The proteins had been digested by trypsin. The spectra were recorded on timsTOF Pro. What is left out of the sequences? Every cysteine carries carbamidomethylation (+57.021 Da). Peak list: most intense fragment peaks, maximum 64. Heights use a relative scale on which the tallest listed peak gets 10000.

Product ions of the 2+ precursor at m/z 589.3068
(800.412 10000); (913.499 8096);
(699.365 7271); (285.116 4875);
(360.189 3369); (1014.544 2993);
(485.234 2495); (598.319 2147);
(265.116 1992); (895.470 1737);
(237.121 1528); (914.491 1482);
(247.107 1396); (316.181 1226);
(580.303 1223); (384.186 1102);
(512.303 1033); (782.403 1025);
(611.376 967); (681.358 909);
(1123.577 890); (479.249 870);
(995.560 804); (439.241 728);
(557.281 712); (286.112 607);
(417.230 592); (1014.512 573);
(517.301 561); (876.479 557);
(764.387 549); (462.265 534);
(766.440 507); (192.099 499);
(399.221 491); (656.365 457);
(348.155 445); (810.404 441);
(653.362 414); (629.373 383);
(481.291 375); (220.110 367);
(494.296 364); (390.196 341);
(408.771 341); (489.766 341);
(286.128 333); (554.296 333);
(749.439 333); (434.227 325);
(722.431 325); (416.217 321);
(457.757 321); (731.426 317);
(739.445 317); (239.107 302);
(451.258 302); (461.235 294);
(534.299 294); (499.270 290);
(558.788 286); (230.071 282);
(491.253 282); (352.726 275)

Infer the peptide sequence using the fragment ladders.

The 2+ precursor at m/z 589.3068 corresponds to a neutral mass of 1176.599 Da.

y ladder, read from the C-terminal end, beginning with water plus a proton (19.018):
y2 285.116: +266.098 = possibly E + H (order not shown)
y3 384.186: +99.070 = V
y4 485.234: +101.048 = T
y5 598.319: +113.085 = L/I
y6 699.365: +101.046 = T
y7 800.412: +101.047 = T
y8 913.499: +113.087 = L/I
y9 1014.544: +101.045 = T
Going from the last y ion to the whole peptide (MH+): 163.06 = Y

b series read N-terminus first; origin at a proton (1.007):
b2 265.116: +264.109 = possibly T + Y (order not shown)
b4 479.249: +214.133 = possibly L/I + T (order not shown)
b5 580.303: +101.054 = T

The steps fix YTLTTLTV[266.098 Da], where a mass stands for residues that they leave open. Read L as L or I.

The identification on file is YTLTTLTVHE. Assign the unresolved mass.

266.098 = HE (calculated 266.102)
The peptide's calculated mass is 1176.603 Da.

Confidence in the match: confident
Annotated peaks: y7 = 800.412, y8 = 913.499, y6 = 699.365, y2 = 285.116, b3-H2O = 360.189, y9 = 1014.544, y4 = 485.234, y5 = 598.319, b2 = 265.116, a2 = 237.121, b2-H2O = 247.107, b5 = 580.303, y3 = 384.186, y7-H2O = 782.403, y6-H2O = 681.358, b4 = 479.249, a4 = 451.258, b4-H2O = 461.235